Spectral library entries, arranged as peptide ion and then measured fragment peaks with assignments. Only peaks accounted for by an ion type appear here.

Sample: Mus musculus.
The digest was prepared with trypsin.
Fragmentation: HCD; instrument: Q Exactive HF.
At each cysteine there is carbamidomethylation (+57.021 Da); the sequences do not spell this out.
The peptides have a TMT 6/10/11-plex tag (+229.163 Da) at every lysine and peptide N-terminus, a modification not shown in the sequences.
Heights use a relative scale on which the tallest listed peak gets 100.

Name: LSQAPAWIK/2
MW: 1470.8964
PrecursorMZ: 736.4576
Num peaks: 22
159.092 12 Imm-W
169.097 7 AP internal
216.098 4 SQ internal
230.170 100 whole tag
240.134 2 APA internal
315.259 20 a1
343.253 18 b1
355.177 15 PAW internal
376.275 43 y1
402.292 2 a2
430.286 18 b2
489.359 13 y2
530.349 18 a3
540.334 3 b3-H2O
558.345 34 b3
601.388 12 a4
629.381 20 b4
675.440 12 y3
797.471 12 b6
843.528 29 y5
914.562 3 y6
983.550 3 b7
Probability: 99%

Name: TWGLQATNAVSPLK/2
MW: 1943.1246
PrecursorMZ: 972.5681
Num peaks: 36
159.092 3 Imm-W
230.170 100 whole tag
242.150 2 LQ internal
244.108 2 WG internal
285.156 2 NAV internal
287.135 3 ATN internal
299.172 2 GLQ internal
303.223 19 a1
331.217 39 b1
358.171 2 ATNA internal
376.275 61 y1
489.302 9 a2
489.359 7 y2
517.297 18 b2
546.324 2 a3
574.319 36 b3
586.413 59 y3
659.409 12 a4
673.445 47 y4
687.403 28 b4
772.514 7 y5
787.465 7 a5
815.461 29 b5
843.550 6 y6
886.498 18 b6
957.591 2 y7
964.053 3 p-NH3^2+
987.545 8 b7
1058.635 7 y8
1083.573 2 b8-H2O
1101.589 15 b8
1129.677 3 y9
1144.630 2 a9
1172.627 15 b9
1271.693 3 b10
1358.721 5 b11
Probability: 99%

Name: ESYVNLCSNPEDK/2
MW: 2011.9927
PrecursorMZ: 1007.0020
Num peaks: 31
136.076 2 Imm-Y
214.118 2 VN internal
228.135 2 NL internal
230.170 100 whole tag
248.070 2 CS internal
331.218 13 a1
359.212 25 b1
376.275 66 y1
418.250 10 a2
428.235 3 b2-H2O
446.244 35 b2
491.302 15 y2
581.314 26 a3
591.299 6 b3-H2O
602.334 2 y3-H2O
609.308 45 b3
680.382 9 a4
708.377 23 b4
717.399 35 y4
794.424 4 a5
822.421 31 b5
831.440 6 y5
907.510 3 a6
918.473 7 y6
935.502 8 b6
1067.539 2 a7
1078.501 3 y7
1095.533 3 b7
1182.571 2 b8
1296.607 2 b9
1305.629 3 y9
Probability: 99%

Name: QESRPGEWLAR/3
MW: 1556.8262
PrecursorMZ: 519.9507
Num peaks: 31
155.082 10 PG internal
158.093 35 y1-NH3
159.092 59 Imm-W
175.119 97 y1
229.130 15 y2-NH3
230.170 100 whole tag
244.141 2 SR internal
246.156 12 y2
284.124 22 PGE internal
316.129 3 EW internal
330.234 18 a1
342.214 4 y3-NH3
357.864 2 y9^3+
358.228 29 b1
359.240 13 y3
373.150 3 GEW internal
459.276 12 a2
470.203 10 PGEW internal
487.271 31 b2
507.264 26 b7^2+
536.288 11 y9^2+
545.320 30 y4
574.304 12 b3
600.305 10 b8^2+
674.362 6 y5
713.376 12 b4-NH3
731.385 24 y6
810.425 3 b5-NH3
828.437 58 y7
867.455 3 b6-NH3
1183.584 3 y10-NH3
Probability: 99%

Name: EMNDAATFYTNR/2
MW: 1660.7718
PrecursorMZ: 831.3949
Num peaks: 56
120.081 50 Imm-F
136.076 37 Imm-Y
158.092 16 y1-NH3
173.092 3 AT internal
175.119 58 y1
216.098 5 TN internal
221.129 11 TF-CO internal
226.119 6 AAT-H2O internal
230.077 6 ND internal
230.170 84 whole tag
237.124 5 YT-CO internal
244.129 5 AAT internal
246.091 4 MN internal
247.108 2 YT-H2O internal
249.123 8 TF internal
265.118 8 YT internal
272.135 25 y2-NH3
283.144 9 FY-CO internal
289.162 12 y2
301.114 7 NDA internal
311.139 6 FY internal
331.218 44 a1
359.212 62 b1
361.117 10 MND internal
372.151 5 NDAA internal
373.183 13 y3-NH3
390.210 12 y3
412.187 5 TFY internal
432.154 6 MNDA internal
462.258 9 a2
490.253 19 b2
536.247 9 y4-NH3
553.273 12 y4
576.302 7 a3
604.297 13 b3
683.314 2 y5-NH3
700.342 10 y5
719.323 100 b4
762.365 4 a5
790.361 39 b5
801.389 8 y6
833.403 5 a6
861.398 42 b6
872.428 8 y7
934.450 4 a7
943.464 54 y8
944.428 27 b7-H2O
962.447 19 b7
1058.489 6 y9
1081.518 5 a8
1091.502 6 b8-H2O
1109.512 5 b8
1155.508 2 y10-NH3
1172.532 8 y10
1286.550 2 y11-NH3
1303.573 14 y11
Probability: 99%